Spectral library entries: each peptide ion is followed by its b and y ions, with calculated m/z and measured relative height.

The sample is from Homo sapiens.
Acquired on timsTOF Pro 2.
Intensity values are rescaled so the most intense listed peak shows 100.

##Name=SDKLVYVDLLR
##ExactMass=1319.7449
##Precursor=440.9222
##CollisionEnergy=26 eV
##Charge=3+
#M/Z | rel. int. | assignment
288.203 | 27 | y2
401.287 | 27 | y3
444.245 | 39 | b4
516.314 | 100 | y4
543.314 | 42 | b5
615.382 | 29 | y5
706.377 | 19 | b6
778.446 | 33 | y6
920.472 | 27 | b8

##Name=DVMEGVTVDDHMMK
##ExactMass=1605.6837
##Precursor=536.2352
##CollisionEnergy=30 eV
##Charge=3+
#M/Z | rel. int. | assignment
278.153 | 58 | y2
346.143 | 51 | b3
409.194 | 63 | y3
538.249 | 100 | y9++
546.253 | 59 | y4
566.760 | 79 | y10++
631.276 | 61 | b6
631.281 | 65 | y11++
661.280 | 69 | y5
696.801 | 83 | y12++
776.307 | 61 | y6
875.375 | 47 | y7
976.423 | 74 | y8
1075.491 | 45 | y9
1132.513 | 53 | y10
1261.555 | 34 | y11

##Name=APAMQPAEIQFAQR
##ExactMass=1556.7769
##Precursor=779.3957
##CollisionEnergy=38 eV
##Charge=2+
#M/Z | rel. int. | assignment
240.134 | 100 | b3
303.178 | 77 | y2
371.175 | 93 | b4
499.233 | 80 | b5
521.283 | 70 | y4
596.286 | 50 | b6
649.342 | 14 | y5
667.323 | 20 | b7
762.426 | 55 | y6
796.366 | 30 | b8
891.468 | 44 | y7
962.505 | 50 | y8
1059.558 | 83 | y9
1187.617 | 40 | y10
1318.657 | 44 | y11
1389.694 | 21 | y12

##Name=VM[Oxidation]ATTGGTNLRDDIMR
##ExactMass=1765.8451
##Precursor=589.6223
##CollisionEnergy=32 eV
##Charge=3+
#M/Z | rel. int. | assignment
318.148 | 34 | b3
419.243 | 31 | y3
520.244 | 24 | b5
534.270 | 33 | y4
577.265 | 25 | b6
595.801 | 44 | y10++
624.312 | 30 | y11++
649.297 | 40 | y5
674.836 | 37 | y12++
725.359 | 50 | y13++
760.878 | 100 | y14++
834.396 | 20 | y15++
1233.589 | 17 | b12

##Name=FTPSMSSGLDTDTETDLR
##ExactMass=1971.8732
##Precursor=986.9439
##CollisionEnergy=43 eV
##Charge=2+
#M/Z | rel. int. | assignment
288.203 | 78 | y2
403.230 | 55 | y3
433.208 | 65 | b4
564.249 | 70 | b5
633.320 | 68 | y5
651.281 | 36 | b6
734.368 | 42 | y6
738.313 | 18 | b7
795.334 | 57 | b8
849.395 | 32 | y7
908.418 | 67 | b9
950.443 | 47 | y8
1065.469 | 66 | y9
1235.575 | 36 | y11
1322.607 | 58 | y12
1409.639 | 100 | y13
1540.680 | 49 | y14

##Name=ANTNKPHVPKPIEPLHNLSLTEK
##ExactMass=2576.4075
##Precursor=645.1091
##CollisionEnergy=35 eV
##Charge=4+
#M/Z | rel. int. | assignment
287.135 | 25 | b3
382.196 | 65 | b7++
401.178 | 52 | b4
431.730 | 88 | b8++
527.798 | 42 | y9++
529.273 | 36 | b5
544.304 | 94 | b10++
576.325 | 50 | y10++
577.319 | 52 | y5
592.830 | 68 | b11++
626.326 | 47 | b6
640.846 | 65 | y11++
649.372 | 56 | b12++
690.403 | 41 | y6
745.914 | 58 | y13++
763.385 | 37 | b7
804.446 | 54 | y7
809.962 | 59 | y14++
858.488 | 100 | y15++
862.453 | 28 | b8
941.505 | 17 | y8
944.513 | 75 | b17++
959.506 | 31 | b9
1054.589 | 32 | y9
1151.642 | 44 | y10
1490.821 | 5 | y13

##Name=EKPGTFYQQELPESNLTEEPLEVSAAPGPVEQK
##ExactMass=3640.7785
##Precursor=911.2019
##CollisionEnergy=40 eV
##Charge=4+
#M/Z | rel. int. | assignment
377.708 | 100 | y7++
413.227 | 73 | y8++
513.267 | 37 | b5
541.796 | 73 | y11++
604.783 | 87 | b10++
657.357 | 24 | y6
661.325 | 19 | b11++
711.385 | 80 | y14++
754.409 | 94 | y7
817.888 | 38 | b14++
823.398 | 52 | b7
825.446 | 67 | y8
896.484 | 72 | y9
983.516 | 42 | y10
1046.497 | 88 | b18++
1079.516 | 43 | b9
1082.584 | 46 | y11
1111.018 | 47 | b19++
1208.558 | 51 | b10
1216.087 | 48 | b21++
1280.608 | 67 | b22++
1321.642 | 25 | b11
1410.201 | 60 | y26++

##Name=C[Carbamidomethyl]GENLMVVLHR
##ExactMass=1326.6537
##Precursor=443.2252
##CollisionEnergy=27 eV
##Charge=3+
#M/Z | rel. int. | assignment
461.145 | 100 | b4
524.330 | 30 | y4
574.229 | 66 | b5
623.399 | 68 | y5
754.439 | 70 | y6
867.523 | 68 | y7

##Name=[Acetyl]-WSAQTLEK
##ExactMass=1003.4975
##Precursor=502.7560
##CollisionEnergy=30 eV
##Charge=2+
#M/Z | rel. int. | assignment
276.155 | 51 | y2
316.129 | 16 | b2
490.287 | 67 | y4
515.225 | 66 | b4
616.273 | 36 | b5
618.346 | 65 | y5
689.383 | 100 | y6

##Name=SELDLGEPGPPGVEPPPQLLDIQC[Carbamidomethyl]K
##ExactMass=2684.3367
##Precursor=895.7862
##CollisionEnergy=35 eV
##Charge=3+
#M/Z | rel. int. | assignment
435.202 | 88 | y3
445.193 | 15 | b4
606.326 | 100 | y10++
615.298 | 54 | b6
654.853 | 92 | y11++
663.313 | 47 | y5
719.374 | 64 | y12++
744.341 | 36 | b7
845.945 | 60 | y15++
894.472 | 79 | y16++
898.415 | 37 | b9
971.509 | 60 | y18++
1248.611 | 57 | b13
1377.653 | 60 | b14

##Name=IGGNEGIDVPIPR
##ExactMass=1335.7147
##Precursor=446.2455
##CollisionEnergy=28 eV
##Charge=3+
#M/Z | rel. int. | assignment
272.172 | 55 | y2
385.256 | 46 | y3
471.220 | 44 | b5
482.309 | 100 | y4
528.241 | 78 | b6
581.377 | 51 | y5
612.323 | 53 | y12++
641.325 | 56 | b7
696.404 | 91 | y6
756.352 | 59 | b8
809.488 | 53 | y7
866.509 | 19 | y8

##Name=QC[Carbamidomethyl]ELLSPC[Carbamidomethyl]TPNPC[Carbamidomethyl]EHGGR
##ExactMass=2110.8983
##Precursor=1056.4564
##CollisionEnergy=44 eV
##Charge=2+
#M/Z | rel. int. | assignment
289.096 | 90 | b2
289.162 | 70 | y3
531.223 | 74 | b4
644.307 | 91 | b5
731.339 | 100 | b6
812.347 | 66 | y7
988.423 | 34 | b8
1023.443 | 50 | y9
1089.470 | 68 | b9

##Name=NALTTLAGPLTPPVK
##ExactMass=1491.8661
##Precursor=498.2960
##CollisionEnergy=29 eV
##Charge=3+
#M/Z | rel. int. | assignment
246.181 | 70 | y2
440.287 | 100 | y4
501.267 | 66 | b5
541.334 | 39 | y5
654.419 | 64 | y6
751.471 | 43 | y7
808.493 | 34 | y8
992.614 | 49 | y10

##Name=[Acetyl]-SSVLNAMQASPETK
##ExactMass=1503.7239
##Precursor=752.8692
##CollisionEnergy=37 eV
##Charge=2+
#M/Z | rel. int. | assignment
316.150 | 100 | b3
429.234 | 45 | b4
745.355 | 83 | b7
873.413 | 34 | b8
891.424 | 43 | y8
962.461 | 87 | y9
1076.504 | 42 | y10
1189.588 | 13 | y11